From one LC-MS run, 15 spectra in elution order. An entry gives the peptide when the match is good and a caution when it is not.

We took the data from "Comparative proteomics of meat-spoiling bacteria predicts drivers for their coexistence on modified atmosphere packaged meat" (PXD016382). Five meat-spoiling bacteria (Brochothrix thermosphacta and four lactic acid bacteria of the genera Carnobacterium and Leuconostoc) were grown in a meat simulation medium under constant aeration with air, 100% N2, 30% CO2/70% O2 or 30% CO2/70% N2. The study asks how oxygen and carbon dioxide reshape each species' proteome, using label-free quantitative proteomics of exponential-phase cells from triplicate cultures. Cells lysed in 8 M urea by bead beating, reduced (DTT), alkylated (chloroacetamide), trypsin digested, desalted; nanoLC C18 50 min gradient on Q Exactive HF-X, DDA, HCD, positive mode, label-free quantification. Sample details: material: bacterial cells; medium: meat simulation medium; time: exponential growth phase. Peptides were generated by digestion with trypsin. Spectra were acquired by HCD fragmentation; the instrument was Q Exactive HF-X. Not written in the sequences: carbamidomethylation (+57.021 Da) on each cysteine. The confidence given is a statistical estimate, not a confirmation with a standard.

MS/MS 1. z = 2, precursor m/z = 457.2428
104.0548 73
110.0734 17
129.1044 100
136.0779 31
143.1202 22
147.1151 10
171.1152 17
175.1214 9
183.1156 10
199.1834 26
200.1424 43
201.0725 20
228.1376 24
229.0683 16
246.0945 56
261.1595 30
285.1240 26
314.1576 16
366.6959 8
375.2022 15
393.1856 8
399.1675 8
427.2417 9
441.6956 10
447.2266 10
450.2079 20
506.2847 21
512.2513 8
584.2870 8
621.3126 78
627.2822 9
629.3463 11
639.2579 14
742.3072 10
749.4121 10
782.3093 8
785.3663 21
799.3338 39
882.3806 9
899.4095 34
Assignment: YKDMLSR as its M+1 isotope [near certain]
Calculated mass: 911.4535 Da
From protein: Capsular biosynthesis protein (CKN69_01935, A0A7Z8G6P2)
Peak labels: {"y1 +R": 175.12, "y4 +MLS": 506.28, "y5 +D": 621.31, "y6 +K": 749.41, "y6-NH3²⁺": 366.70, "imm. M": 104.05, "imm. Y": 136.08}

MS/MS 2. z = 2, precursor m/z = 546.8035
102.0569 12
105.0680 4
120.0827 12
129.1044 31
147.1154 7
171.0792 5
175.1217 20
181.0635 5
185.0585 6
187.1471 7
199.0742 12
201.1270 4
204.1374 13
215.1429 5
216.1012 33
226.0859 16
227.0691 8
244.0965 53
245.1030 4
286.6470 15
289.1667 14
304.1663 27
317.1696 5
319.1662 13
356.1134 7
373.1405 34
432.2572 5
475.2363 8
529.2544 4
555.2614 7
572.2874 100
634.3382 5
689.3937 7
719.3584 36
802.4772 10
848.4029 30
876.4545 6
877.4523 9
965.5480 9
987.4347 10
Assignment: no confident match

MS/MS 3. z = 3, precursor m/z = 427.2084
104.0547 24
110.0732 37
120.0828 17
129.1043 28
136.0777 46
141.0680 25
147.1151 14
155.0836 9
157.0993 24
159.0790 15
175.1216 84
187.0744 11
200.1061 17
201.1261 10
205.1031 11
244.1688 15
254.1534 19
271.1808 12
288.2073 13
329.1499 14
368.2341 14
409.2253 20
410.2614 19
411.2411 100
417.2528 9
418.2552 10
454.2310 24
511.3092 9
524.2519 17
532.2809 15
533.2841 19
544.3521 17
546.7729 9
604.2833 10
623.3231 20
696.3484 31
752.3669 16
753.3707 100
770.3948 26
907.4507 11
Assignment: ADGQHFVDAYR as its M+1 isotope [near certain]
Calculated mass: 1277.5789 Da
Peak labels: {"y1 +R": 175.12, "y3 +AY": 409.23, "y4 +D": 524.25, "y5 +V": 623.32, "y6 +F": 770.39, "y7 +H": 907.45, "y7²⁺": 454.23, "y9²⁺ +GQ": 546.77, "y10²⁺ +D": 604.28, "b2 +AD": 187.07, "y6-NH3": 753.37, "a2": 159.08, "imm. H": 110.07, "imm. F": 120.08, "imm. Y": 136.08}

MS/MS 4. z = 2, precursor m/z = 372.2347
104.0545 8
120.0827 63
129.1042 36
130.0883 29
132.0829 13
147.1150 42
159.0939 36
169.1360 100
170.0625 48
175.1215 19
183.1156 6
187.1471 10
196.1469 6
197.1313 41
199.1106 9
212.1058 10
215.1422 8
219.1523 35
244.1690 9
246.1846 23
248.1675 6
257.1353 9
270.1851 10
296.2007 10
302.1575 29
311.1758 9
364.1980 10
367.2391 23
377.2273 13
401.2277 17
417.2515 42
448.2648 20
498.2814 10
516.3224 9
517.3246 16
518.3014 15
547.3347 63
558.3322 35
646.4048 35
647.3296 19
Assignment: PVVAMVK [near certain]
Calculated mass: 742.4411 Da
From protein: 1,4-dihydroxy-2-naphthoyl-CoA synthase (menB, A0A2R8A3L4)
Peak labels: {"y1 +K": 147.12, "y2 +V": 246.18, "y3 +M": 377.23, "y4 +A": 448.26, "y5 +V": 547.33, "y6 +V": 646.40, "b2 +PV": 197.13, "b3 +V": 296.20, "b4 +A": 367.24, "b5 +M": 498.28, "y1-H2O": 129.10, "y1-NH3": 130.09, "a2": 169.14, "VVA internal": 270.19, "VAM internal": 302.16, "VVAM internal": 401.23, "imm. M": 104.05}

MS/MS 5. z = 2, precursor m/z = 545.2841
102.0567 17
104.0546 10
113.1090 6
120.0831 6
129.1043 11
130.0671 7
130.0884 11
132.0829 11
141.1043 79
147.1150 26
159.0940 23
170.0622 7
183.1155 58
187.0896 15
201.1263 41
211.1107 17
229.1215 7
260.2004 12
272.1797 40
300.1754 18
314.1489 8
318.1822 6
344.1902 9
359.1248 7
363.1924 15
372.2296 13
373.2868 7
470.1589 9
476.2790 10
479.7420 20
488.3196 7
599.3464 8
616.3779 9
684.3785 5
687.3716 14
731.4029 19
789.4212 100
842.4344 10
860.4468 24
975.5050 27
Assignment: EVEDQDLLK as its M+1 isotope [near certain]
Calculated mass: 1087.5397 Da
Peak labels: {"y1 +K": 147.12, "y2 +L": 260.20, "y3 +L": 373.29, "y4 +D": 488.32, "y5 +Q": 616.38, "y6 +D": 731.40, "y7 +E": 860.45, "b2 +EV": 229.12, "y1-H2O": 129.10, "y1-NH3": 130.09, "y5-NH3": 599.35, "y5-NH3²⁺": 300.18, "y7-H2O": 842.43, "b2-H2O": 211.11, "a1": 102.06, "a2": 201.13, "DQD internal": 359.12}

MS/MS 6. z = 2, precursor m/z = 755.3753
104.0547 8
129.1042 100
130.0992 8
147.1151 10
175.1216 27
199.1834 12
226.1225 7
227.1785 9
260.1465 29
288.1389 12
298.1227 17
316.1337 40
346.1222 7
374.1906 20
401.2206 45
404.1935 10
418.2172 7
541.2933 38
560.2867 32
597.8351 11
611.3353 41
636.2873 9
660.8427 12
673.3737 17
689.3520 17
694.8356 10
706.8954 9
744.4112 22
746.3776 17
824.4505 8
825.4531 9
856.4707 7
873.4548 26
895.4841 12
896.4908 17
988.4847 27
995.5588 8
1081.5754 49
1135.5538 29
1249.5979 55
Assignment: MKNFDEALGVNDR as its M+1 isotope [near certain]
Calculated mass: 1507.7089 Da
From protein: Bifunctional protein GlmU (glmU, A0AAW8R9D3)
Peak labels: {"y1 +R": 175.12, "y3 +ND": 404.19, "y5 +GV": 560.29, "y6 +L": 673.37, "y7 +A": 744.41, "y8 +E": 873.45, "y9 +D": 988.48, "y10 +F": 1135.55, "y11 +N": 1249.60, "y12²⁺ +K": 689.35, "b2 +MK": 260.15, "b3 +N": 374.19, "b5 +FD": 636.29, "imm. M": 104.05}

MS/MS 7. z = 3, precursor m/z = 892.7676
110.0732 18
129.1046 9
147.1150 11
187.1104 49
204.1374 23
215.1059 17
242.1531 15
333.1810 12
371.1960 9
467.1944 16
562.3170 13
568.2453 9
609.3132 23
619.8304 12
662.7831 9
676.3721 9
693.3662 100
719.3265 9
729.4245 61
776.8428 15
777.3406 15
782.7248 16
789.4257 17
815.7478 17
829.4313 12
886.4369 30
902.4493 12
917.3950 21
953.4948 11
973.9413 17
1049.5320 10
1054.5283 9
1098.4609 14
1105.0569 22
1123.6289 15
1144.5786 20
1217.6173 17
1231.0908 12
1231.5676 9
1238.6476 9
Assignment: DDVHTSDGRDPELN[Deamidated]GSHIPVSIEGK as its M+1 isotope [very likely]
Calculated mass: 2674.2471 Da
From protein: Bifunctional protein PyrR (pyrR, A0A4R9CFH5)
Peak labels: {"y1 +K": 147.12, "y2 +G": 204.14, "y3 +E": 333.18, "y7": 729.42, "y11": 1123.63, "y11²⁺": 562.32, "y12 +N[Deamidated]": 1238.65, "y12²⁺": 619.83, "y13²⁺ +L": 676.37, "y15²⁺ +PE": 789.43, "y18²⁺ +GRD": 953.49, "y20²⁺ +SD": 1054.53, "y21²⁺ +T": 1105.06, "y22³⁺ +H": 782.72, "y23³⁺ +V": 815.75, "b4": 467.19, "b5 +T": 568.25, "b10": 1098.46, "b12²⁺ +PE": 662.78, "b13²⁺ +L": 719.33, "b14²⁺ +N[Deamidated]": 776.84, "b17²⁺ +GSH": 917.40, "b18²⁺ +I": 973.94, "y1-H2O": 129.10, "y2-NH3": 187.11, "precursor-H2O³⁺": 886.44, "DV internal": 215.11, "imm. H": 110.07, "b14²⁺ 13C": 777.34}

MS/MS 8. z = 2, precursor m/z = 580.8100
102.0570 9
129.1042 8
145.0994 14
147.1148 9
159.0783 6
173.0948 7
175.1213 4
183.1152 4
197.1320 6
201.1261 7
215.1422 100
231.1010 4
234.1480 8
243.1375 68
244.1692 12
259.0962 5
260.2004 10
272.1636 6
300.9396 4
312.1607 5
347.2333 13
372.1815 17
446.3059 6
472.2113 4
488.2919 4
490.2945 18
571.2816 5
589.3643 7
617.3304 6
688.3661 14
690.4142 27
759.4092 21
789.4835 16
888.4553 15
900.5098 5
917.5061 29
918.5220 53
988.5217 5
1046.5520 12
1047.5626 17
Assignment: TGLEAAEELAR as its M+1 isotope [very likely]
Calculated mass: 1158.5881 Da
Peak labels: {"y1 +R": 175.12, "y4 +ELA": 488.29, "y5 +E": 617.33, "y6 +A": 688.37, "y7 +A": 759.41, "y8 +E": 888.46, "b2 +TG": 159.08, "b3 +L": 272.16, "a3": 244.17, "imm. E": 102.06}

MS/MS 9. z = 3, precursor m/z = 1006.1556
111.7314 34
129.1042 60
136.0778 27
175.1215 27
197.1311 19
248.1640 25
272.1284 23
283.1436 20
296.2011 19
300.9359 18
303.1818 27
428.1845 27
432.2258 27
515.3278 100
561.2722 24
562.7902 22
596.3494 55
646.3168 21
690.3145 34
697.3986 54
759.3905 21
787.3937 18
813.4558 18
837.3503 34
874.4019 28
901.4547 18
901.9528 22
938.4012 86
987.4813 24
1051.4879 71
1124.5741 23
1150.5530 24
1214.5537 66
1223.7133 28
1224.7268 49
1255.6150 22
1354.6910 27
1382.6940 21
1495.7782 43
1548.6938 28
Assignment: DGKPVVTPSQDMVLGNYYLTM[Oxidation]EEEQR as its M+1 isotope [near certain]
Calculated mass: 3014.4001 Da
From protein: DNA-directed RNA polymerase subunit beta' (rpoC, A0A2R7ZTM7)
Peak labels: {"y1 +R": 175.12, "y2 +Q": 303.18, "y3 +E": 432.23, "y4 +E": 561.27, "y5 +E": 690.31, "y6 +M[Oxidation]": 837.35, "y7 +T": 938.40, "y8 +L": 1051.49, "y9 +Y": 1214.55, "y12 +GNY": 1548.69, "b6": 596.35, "b7 +T": 697.40, "b11": 1124.57, "b11²⁺": 562.79, "b12 +M": 1255.62, "b13 +V": 1354.69, "b17²⁺": 901.45, "y7-CH4SO": 874.40, "y8-CH4SO": 987.48, "y9-CH4SO": 1150.55, "b3-H2O": 283.14, "PV internal": 197.13, "PVV internal": 296.20, "PSQD internal": 428.18, "imm. Y": 136.08, "b17²⁺ 13C": 901.95}

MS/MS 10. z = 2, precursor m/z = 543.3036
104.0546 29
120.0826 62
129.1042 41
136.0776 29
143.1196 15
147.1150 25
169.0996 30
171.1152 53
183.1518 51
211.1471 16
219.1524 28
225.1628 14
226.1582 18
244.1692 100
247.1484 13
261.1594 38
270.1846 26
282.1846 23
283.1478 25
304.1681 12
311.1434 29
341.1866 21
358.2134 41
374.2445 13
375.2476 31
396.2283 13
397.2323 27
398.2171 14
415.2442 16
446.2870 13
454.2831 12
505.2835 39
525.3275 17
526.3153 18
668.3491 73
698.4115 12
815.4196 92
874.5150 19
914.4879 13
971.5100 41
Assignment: LGVFYFNPK as its M+1 isotope [near certain]
Calculated mass: 1083.5753 Da
From protein: DUF1648 domain-containing protein (CKN69_07590, A0A7Z8G4Q1)
Peak labels: {"y1 +K": 147.12, "y2 +P": 244.17, "y3 +N": 358.21, "y4 +F": 505.28, "y5 +Y": 668.35, "y6 +F": 815.42, "y7 +V": 914.49, "y8 +G": 971.51, "b2 +LG": 171.12, "b3 +V": 270.18, "y1-H2O": 129.10, "y2-H2O": 226.16, "y3-NH3": 341.19, "a2": 143.12, "VF-CO internal": 219.15, "VF internal": 247.15, "FY-CO internal": 283.15, "GVF internal": 304.17, "FY internal": 311.14, "imm. F": 120.08, "imm. Y": 136.08}

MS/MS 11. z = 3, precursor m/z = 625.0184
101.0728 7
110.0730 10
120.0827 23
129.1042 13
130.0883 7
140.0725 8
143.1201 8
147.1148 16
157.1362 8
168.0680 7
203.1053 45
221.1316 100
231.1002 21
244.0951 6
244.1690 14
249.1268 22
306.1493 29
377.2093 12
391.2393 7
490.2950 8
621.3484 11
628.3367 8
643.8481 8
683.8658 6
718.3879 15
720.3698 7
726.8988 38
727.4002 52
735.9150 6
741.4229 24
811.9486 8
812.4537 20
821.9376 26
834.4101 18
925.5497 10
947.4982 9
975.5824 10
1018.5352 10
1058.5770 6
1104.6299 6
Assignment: VGKVEDILALNDEVMVK as its M+1 isotope [very likely]
Calculated mass: 1871.0074 Da
From protein: Polyribonucleotide nucleotidyltransferase (pnp, A0A7Z8CYB3)
Peak labels: {"y1 +K": 147.11, "y6": 720.37, "y7 +N": 834.41, "y8 +L": 947.50, "y9 +A": 1018.54, "b6": 628.34, "b7 +I": 741.42, "b9 +LA": 925.55, "y1-NH3": 130.09, "a2": 129.10}

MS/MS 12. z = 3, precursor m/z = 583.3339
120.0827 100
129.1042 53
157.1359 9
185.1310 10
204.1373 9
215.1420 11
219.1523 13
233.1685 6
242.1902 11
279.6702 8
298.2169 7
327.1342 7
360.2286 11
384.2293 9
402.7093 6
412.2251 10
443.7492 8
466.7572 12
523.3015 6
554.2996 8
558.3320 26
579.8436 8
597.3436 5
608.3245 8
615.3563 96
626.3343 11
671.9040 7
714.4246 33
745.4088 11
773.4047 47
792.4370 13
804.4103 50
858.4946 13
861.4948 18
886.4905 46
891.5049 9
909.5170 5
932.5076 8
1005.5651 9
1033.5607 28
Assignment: DRPIGSFLFVGPTGVGK as its M+1 isotope [near certain]
Calculated mass: 1745.9465 Da
Peak labels: {"y2 +GK": 204.14, "y4 +GV": 360.23, "y6 +PT": 558.33, "y6²⁺": 279.67, "y7 +G": 615.36, "y8 +V": 714.42, "y9 +F": 861.49, "b6": 626.33, "b7 +F": 773.40, "b8 +L": 886.49, "b8²⁺": 443.75, "b9 +F": 1033.56, "y1-H2O": 129.10, "y7-H2O": 597.34, "b6-H2O": 608.32, "a7": 745.41, "a8": 858.49, "a9": 1005.57, "PTGVG internal": 412.23, "imm. F": 120.08}

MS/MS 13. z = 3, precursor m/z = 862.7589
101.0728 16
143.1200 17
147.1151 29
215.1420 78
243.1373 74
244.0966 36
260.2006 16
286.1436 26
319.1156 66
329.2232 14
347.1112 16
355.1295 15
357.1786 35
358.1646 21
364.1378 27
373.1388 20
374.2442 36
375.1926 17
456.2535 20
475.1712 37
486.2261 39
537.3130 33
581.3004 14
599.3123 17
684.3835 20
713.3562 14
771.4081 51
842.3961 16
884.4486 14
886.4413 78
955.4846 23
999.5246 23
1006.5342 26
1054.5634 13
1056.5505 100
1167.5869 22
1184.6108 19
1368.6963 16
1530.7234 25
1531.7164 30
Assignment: LGAEINDVCIVEGDSNTNYNLFK as its M+1 isotope [toss-up]
Peak labels: {"y1 +K": 147.12, "y5": 684.38, "b7": 713.36, "b11": 1184.61, "b6-NH3": 581.30, "b11-NH3": 1167.59, "a2": 143.12}

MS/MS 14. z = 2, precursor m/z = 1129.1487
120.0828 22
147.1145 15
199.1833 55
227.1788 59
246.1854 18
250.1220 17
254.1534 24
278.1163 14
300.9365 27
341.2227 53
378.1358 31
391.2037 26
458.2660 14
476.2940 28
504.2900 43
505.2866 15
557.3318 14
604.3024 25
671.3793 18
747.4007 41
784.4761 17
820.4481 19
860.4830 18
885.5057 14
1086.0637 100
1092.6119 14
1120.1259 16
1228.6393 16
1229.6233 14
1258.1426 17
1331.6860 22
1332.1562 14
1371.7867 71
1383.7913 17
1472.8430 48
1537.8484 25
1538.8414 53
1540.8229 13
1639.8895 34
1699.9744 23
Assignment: VVTSGLGGITPSTLLIGTVDEVK as its M+1 isotope [very likely]
Calculated mass: 2255.2624 Da
From protein: Cell shape-determining protein MreC (mreC, A0AAW8RB56)
Peak labels: {"y1 +K": 147.11, "y2 +V": 246.19, "y7": 747.40, "y8 +I": 860.48, "y13": 1371.79, "y14 +T": 1472.84, "y17 +GGI": 1699.97, "b6": 557.33, "b8 +GG": 671.38, "b9 +I": 784.48, "b10 +T": 885.51, "precursor-NH3²⁺": 1120.13, "LGGI internal": 341.22}

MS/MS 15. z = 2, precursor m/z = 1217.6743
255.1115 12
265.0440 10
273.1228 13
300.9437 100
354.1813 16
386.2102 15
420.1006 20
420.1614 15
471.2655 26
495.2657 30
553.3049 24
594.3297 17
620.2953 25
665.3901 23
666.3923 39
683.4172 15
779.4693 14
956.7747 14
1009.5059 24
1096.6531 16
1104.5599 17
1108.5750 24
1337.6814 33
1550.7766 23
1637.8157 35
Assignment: GNTVVVLISNVTQVTNEAVNYAK as its M+1 isotope [very likely]
Calculated mass: 2432.2911 Da
From protein: APC family permease (CKN69_00030, A0A2R7ZWD4)
Peak labels: {"y4": 495.27, "y5 +V": 594.33, "y9": 1009.51, "y10 +V": 1108.58, "y12 +TQ": 1337.68, "y14 +NV": 1550.78, "y15 +S": 1637.82, "b3 +GNT": 273.12, "b5 +VV": 471.27, "b7 +VL": 683.42, "b11": 1096.65, "b3-H2O": 255.11, "b4-H2O": 354.18, "b6-NH3": 553.30, "b7-NH3": 666.39, "b8-NH3": 779.47}